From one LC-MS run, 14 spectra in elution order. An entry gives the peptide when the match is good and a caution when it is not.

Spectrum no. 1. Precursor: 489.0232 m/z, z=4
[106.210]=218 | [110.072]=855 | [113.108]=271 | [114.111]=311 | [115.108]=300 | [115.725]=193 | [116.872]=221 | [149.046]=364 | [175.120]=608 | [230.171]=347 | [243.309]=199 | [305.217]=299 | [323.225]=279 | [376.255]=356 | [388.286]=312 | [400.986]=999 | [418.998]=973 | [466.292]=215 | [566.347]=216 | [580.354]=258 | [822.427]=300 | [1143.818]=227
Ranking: no peptide assigned
Neutral mass: 1952.064 Da

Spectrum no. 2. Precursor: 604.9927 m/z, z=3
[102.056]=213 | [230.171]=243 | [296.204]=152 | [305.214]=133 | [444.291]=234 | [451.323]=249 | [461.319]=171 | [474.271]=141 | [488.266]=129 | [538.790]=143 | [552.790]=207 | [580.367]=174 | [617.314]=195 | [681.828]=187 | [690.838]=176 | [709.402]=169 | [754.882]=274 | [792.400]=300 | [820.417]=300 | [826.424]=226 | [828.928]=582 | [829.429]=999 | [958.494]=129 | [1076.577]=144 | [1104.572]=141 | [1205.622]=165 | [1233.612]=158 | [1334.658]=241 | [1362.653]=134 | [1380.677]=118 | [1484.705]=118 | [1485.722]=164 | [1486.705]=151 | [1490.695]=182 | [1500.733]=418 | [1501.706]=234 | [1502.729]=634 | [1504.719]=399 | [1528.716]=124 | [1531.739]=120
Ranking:
1. [TMTpro]-RPSSGGEEEEK[TMTpro]: 0.65
Neutral mass: 1811.956 Da
Assigned peaks:
[102.056]=213 <Imm-E> | [230.171]=243 <?> | [296.204]=152 <?> | [305.214]=133 <intact tag> | [444.291]=234 <?> | [451.323]=249 <y1> | [461.319]=171 <b1> | [474.271]=141 <?> | [488.266]=129 <b7++> | [538.790]=143 <?> | [552.790]=207 <b8++> | [580.367]=174 <y2> | [617.314]=195 <b9++> | [681.828]=187 <b10++> | [690.838]=176 <?> | [709.402]=169 <y3> | [754.882]=274 <?> | [792.400]=300 <?> | [820.417]=300 <?> | [826.424]=226 <?> | [828.928]=582 <?> | [829.429]=999 <?> | [958.494]=129 <b7-NH3> | [1076.577]=144 <a8> | [1104.572]=141 <b8> | [1205.622]=165 <a9> | [1233.612]=158 <b9> | [1334.658]=241 <y10-H2O> | [1362.653]=134 <b10> | [1380.677]=118 <?> | [1484.705]=118 <?> | [1485.722]=164 <?> | [1486.705]=151 <?> | [1490.695]=182 <?> | [1500.733]=418 <?> | [1501.706]=234 <?> | [1502.729]=634 <?> | [1504.719]=399 <?> | [1528.716]=124 <?> | [1531.739]=120 <?>

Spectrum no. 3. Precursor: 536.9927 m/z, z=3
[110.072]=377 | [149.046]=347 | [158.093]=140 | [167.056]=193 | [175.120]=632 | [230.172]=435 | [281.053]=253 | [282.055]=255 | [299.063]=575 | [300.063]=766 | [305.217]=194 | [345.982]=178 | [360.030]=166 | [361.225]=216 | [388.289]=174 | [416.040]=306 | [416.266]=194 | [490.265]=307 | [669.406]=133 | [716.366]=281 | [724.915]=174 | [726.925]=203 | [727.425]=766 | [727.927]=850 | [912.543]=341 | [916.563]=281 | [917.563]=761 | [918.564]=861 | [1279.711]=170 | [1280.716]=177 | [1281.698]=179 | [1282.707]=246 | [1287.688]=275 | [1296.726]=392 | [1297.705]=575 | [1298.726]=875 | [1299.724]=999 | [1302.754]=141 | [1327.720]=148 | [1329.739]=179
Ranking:
1. [TMTpro]-GK[TMTpro]VPEESVR: 0.80
Neutral mass: 1607.956 Da
Assigned peaks:
[110.072]=377 <?> | [149.046]=347 <?> | [158.093]=140 <y1-NH3> | [167.056]=193 <?> | [175.120]=632 <y1> | [230.172]=435 <?> | [281.053]=253 <?> | [282.055]=255 <?> | [299.063]=575 <?> | [300.063]=766 <?> | [305.217]=194 <intact tag> | [345.982]=178 <?> | [360.030]=166 <?> | [361.225]=216 <y3> | [388.289]=174 <?> | [416.040]=306 <?> | [416.266]=194 <?> | [490.265]=307 <y4> | [669.406]=133 <?> | [716.366]=281 <y6> | [724.915]=174 <?> | [726.925]=203 <?> | [727.425]=766 <?> | [727.927]=850 <?> | [912.543]=341 <?> | [916.563]=281 <?> | [917.563]=761 <?> | [918.564]=861 <?> | [1279.711]=170 <?> | [1280.716]=177 <?> | [1281.698]=179 <?> | [1282.707]=246 <?> | [1287.688]=275 <?> | [1296.726]=392 <?> | [1297.705]=575 <?> | [1298.726]=875 <?> | [1299.724]=999 <?> | [1302.754]=141 <?> | [1327.720]=148 <?> | [1329.739]=179 <?>

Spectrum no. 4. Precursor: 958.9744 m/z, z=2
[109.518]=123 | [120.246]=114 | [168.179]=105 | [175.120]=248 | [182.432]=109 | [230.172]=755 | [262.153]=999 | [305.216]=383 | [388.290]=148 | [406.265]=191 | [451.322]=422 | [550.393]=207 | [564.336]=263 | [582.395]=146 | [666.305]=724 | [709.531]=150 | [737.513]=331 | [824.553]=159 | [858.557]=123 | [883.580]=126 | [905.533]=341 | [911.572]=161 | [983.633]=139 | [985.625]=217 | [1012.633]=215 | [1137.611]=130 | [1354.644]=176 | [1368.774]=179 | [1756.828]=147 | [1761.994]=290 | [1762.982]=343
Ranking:
1. [TMTpro]-TASPSTSSIDSTTDSR: 0.90
Cleavages seen: 5 of 15
Organism: Mus musculus
Neutral mass: 1915.934 Da
Assigned peaks:
[109.518]=123 <?> | [120.246]=114 <?> | [168.179]=105 <?> | [175.120]=248 <y1> | [182.432]=109 <?> | [230.172]=755 <?> | [262.153]=999 <y2> | [305.216]=383 <intact tag> | [388.290]=148 <?> | [406.265]=191 <b1> | [451.322]=422 <?> | [550.393]=207 <?> | [564.336]=263 <b3> | [582.395]=146 <?> | [666.305]=724 <y6> | [709.531]=150 <?> | [737.513]=331 <?> | [824.553]=159 <?> | [858.557]=123 <?> | [883.580]=126 <?> | [905.533]=341 <?> | [911.572]=161 <?> | [983.633]=139 <?> | [985.625]=217 <?> | [1012.633]=215 <?> | [1137.611]=130 <?> | [1354.644]=176 <?> | [1368.774]=179 <?> | [1756.828]=147 <?> | [1761.994]=290 <?> | [1762.982]=343 <?>

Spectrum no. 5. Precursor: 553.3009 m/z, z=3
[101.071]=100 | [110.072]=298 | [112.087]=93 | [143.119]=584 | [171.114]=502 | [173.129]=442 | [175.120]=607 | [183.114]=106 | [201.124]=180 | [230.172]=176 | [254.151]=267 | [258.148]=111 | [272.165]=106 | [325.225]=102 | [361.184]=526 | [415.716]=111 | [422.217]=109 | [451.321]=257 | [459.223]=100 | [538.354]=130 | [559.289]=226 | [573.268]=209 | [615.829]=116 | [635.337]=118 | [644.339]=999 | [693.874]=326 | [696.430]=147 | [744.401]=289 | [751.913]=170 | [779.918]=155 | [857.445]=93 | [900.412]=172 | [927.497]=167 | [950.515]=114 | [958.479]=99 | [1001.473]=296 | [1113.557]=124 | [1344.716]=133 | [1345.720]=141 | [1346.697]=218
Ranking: unidentified
Neutral mass: 1656.881 Da

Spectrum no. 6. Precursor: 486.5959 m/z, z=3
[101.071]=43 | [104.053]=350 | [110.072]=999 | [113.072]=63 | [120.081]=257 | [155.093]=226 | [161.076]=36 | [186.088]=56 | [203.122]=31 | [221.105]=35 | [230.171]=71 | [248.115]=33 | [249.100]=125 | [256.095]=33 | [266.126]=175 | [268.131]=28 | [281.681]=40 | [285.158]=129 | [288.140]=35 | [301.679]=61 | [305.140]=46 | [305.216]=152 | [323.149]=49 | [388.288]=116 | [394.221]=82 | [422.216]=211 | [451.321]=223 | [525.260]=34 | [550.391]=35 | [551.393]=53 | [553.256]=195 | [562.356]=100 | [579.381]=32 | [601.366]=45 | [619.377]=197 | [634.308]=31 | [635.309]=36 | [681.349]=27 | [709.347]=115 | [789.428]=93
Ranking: unidentified
Neutral mass: 1456.766 Da

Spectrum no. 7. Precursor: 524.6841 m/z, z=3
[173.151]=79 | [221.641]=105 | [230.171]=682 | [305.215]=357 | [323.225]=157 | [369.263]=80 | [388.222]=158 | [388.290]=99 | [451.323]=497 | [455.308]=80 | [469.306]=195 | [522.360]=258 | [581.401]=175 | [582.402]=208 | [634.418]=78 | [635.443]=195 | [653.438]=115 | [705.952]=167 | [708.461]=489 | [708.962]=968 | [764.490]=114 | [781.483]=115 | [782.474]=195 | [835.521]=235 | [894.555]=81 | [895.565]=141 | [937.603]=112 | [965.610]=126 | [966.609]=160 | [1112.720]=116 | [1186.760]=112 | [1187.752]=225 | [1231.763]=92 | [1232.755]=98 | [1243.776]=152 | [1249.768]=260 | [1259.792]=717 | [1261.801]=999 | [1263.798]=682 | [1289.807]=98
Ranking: unassigned
Neutral mass: 1571.030 Da

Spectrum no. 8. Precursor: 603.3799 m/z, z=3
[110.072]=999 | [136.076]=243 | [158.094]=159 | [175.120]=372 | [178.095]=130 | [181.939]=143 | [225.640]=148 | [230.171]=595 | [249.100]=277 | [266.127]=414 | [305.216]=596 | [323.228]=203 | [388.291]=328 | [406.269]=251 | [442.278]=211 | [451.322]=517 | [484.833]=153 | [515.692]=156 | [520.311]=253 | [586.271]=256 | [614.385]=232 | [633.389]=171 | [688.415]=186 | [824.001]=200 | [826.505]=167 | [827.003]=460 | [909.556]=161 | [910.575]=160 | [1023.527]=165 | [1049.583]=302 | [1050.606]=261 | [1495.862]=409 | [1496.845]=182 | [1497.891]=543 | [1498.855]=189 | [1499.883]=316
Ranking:
1. [TMTpro]-TNIK[TMTpro]EYK[TMTpro]: 0.80
Neutral mass: 1807.118 Da
Assigned peaks:
[110.072]=999 <?> | [136.076]=243 <Imm-Y> | [158.094]=159 <?> | [175.120]=372 <?> | [178.095]=130 <?> | [181.939]=143 <?> | [225.640]=148 <?> | [230.171]=595 <?> | [249.100]=277 <?> | [266.127]=414 <?> | [305.216]=596 <intact tag> | [323.228]=203 <?> | [388.291]=328 <?> | [406.269]=251 <b1> | [442.278]=211 <?> | [451.322]=517 <y1> | [484.833]=153 <?> | [515.692]=156 <?> | [520.311]=253 <b2> | [586.271]=256 <?> | [614.385]=232 <y2> | [633.389]=171 <b3> | [688.415]=186 <?> | [824.001]=200 <?> | [826.505]=167 <?> | [827.003]=460 <?> | [909.556]=161 <?> | [910.575]=160 <?> | [1023.527]=165 <?> | [1049.583]=302 <?> | [1050.606]=261 <?> | [1495.862]=409 <?> | [1496.845]=182 <?> | [1497.891]=543 <?> | [1498.855]=189 <?> | [1499.883]=316 <?>

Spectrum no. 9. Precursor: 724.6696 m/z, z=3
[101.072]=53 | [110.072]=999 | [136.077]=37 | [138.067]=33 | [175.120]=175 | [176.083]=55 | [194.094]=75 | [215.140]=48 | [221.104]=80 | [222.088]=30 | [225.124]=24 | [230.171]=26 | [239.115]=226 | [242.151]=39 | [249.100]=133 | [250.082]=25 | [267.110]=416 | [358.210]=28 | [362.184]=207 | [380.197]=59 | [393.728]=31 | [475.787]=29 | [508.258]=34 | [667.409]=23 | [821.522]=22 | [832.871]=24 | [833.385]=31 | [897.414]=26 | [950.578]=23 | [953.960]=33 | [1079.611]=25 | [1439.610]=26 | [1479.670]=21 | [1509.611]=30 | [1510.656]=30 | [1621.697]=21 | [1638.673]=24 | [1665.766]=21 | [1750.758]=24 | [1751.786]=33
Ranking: no peptide assigned
Neutral mass: 2170.987 Da

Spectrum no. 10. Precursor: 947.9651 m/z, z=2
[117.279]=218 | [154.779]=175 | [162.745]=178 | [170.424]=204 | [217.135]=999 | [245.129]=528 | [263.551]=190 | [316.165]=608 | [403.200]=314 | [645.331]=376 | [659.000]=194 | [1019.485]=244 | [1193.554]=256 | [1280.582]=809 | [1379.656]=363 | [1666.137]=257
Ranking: unassigned
Neutral mass: 1893.916 Da

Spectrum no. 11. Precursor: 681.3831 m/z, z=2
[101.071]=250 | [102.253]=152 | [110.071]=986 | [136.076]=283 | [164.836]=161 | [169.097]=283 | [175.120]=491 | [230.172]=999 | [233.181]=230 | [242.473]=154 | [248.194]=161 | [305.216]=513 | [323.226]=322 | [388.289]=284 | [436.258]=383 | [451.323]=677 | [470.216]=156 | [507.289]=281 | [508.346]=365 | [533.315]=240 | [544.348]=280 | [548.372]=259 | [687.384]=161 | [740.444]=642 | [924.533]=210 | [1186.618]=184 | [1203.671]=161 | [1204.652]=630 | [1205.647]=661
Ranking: none found
Neutral mass: 1360.752 Da

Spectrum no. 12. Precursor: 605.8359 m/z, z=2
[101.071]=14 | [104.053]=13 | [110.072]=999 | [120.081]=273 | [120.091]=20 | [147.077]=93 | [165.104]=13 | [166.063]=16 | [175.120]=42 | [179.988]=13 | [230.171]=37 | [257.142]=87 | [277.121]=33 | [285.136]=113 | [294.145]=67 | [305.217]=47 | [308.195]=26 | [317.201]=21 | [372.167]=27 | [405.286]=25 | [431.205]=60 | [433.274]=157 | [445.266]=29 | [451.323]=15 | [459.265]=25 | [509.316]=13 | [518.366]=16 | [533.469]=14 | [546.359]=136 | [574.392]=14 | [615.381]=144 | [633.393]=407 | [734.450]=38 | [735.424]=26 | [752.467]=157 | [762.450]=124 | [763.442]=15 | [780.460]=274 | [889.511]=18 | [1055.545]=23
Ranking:
1. [TMTpro]-QLSFHFQ: 0.85
Cleavages seen: 6 of 6
Organism: Mus musculus
Neutral mass: 1209.657 Da
Assigned peaks:
[101.071]=14 <Imm-Q> | [104.053]=13 <?> | [110.072]=999 <Imm-H> | [120.081]=273 <Imm-F> | [120.091]=20 <?> | [147.077]=93 <y1> | [165.104]=13 <?> | [166.063]=16 <?> | [175.120]=42 <?> | [179.988]=13 <?> | [230.171]=37 <?> | [257.142]=87 <FH-CO internal> | [277.121]=33 <y2-NH3> | [285.136]=113 <FH internal> | [294.145]=67 <y2> | [305.217]=47 <intact tag> | [308.195]=26 <?> | [317.201]=21 <?> | [372.167]=27 <SFH internal> | [405.286]=25 <?> | [431.205]=60 <y3> | [433.274]=157 <b1> | [445.266]=29 <?> | [451.323]=15 <?> | [459.265]=25 <b5++> | [509.316]=13 <?> | [518.366]=16 <a2> | [533.469]=14 <?> | [546.359]=136 <b2> | [574.392]=14 <?> | [615.381]=144 <b3-H2O> | [633.393]=407 <b3> | [734.450]=38 <?> | [735.424]=26 <?> | [752.467]=157 <a4> | [762.450]=124 <b4-H2O> | [763.442]=15 <?> | [780.460]=274 <b4> | [889.511]=18 <?> | [1055.545]=23 <?>

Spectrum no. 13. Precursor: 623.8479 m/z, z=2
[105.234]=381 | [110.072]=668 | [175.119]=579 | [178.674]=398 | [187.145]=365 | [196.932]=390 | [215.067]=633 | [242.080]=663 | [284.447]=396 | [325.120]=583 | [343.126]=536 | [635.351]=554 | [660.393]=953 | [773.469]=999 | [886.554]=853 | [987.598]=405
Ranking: not identified
Neutral mass: 1245.681 Da

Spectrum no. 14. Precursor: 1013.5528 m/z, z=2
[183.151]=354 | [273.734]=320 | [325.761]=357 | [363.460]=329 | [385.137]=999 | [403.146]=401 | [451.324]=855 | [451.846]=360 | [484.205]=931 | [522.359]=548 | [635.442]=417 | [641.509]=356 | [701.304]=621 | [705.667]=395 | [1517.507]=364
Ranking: unidentified
Neutral mass: 2025.091 Da

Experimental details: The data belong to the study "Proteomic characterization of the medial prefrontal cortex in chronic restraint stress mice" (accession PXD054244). Derived from Mus musculus. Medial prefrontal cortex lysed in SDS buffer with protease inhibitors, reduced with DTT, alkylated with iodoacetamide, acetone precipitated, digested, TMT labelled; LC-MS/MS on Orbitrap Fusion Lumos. Sample details: material: medial prefrontal cortex. Enzyme: trypsin. Measurements were performed with Orbitrap Fusion Lumos as the instrument.